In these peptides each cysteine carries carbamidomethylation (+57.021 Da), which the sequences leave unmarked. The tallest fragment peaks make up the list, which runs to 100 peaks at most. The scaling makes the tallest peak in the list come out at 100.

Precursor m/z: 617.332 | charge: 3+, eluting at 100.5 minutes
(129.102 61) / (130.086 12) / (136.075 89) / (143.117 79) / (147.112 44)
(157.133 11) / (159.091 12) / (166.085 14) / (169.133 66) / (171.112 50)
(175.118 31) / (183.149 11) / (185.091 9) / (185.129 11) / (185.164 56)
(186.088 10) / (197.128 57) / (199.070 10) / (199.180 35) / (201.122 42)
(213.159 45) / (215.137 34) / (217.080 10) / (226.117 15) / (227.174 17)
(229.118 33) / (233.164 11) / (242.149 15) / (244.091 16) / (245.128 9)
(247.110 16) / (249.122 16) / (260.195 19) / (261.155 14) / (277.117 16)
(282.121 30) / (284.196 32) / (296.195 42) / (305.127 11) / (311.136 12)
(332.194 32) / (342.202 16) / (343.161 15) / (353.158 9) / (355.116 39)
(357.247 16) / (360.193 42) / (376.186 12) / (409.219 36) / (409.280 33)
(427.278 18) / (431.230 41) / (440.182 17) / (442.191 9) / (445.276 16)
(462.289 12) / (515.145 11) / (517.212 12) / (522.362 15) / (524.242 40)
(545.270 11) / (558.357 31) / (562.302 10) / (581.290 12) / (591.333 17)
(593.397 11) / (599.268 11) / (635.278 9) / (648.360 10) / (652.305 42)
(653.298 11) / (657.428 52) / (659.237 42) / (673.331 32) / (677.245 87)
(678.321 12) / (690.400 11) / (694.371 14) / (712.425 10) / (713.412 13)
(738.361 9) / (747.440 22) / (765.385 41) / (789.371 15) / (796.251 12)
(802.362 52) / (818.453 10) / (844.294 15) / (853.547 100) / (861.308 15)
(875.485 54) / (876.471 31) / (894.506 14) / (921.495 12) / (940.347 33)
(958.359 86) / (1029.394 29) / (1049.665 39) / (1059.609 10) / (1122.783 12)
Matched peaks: y1 +K (147.112) | y2 +L (260.195) | y4 +TT (462.289) | y5 +E (591.333) | y6 +V (690.400) | y7 +Q (818.453) | y8 +G (875.485) | y10 +AL (1059.609) | b2 +LQ (242.149) | y1-H2O (129.102) | y1-NH3 (130.086) | Imm-Y (136.075)
Peptide candidates: {"LQSGEYIALGQVETTLK": 0.90}
Mods: none
Elemental formula: C82H136N20O28
Theoretical neutral mass: 1848.9833 Da
Backbone bonds with an ion: 9 of 16
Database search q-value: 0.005
Protein: long-chain-fatty-acid--CoA ligase (MEDL_7214, A0A8S3Q9C2)
Species: Mytilus edulis
Observed mass: 1848.974 Da

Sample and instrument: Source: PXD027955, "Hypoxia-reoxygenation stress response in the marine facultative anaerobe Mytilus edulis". The sample analysed here came from Mytilus edulis. Sample details: material: digestive gland mitochondria; extract: phosphoprotein enrichment; treatment: hypoxia-reoxygenation (10 min anoxia, 15 min reoxygenation). The digesting enzyme was trypsin. The mass spectrometer used for acquisition was Q Exactive.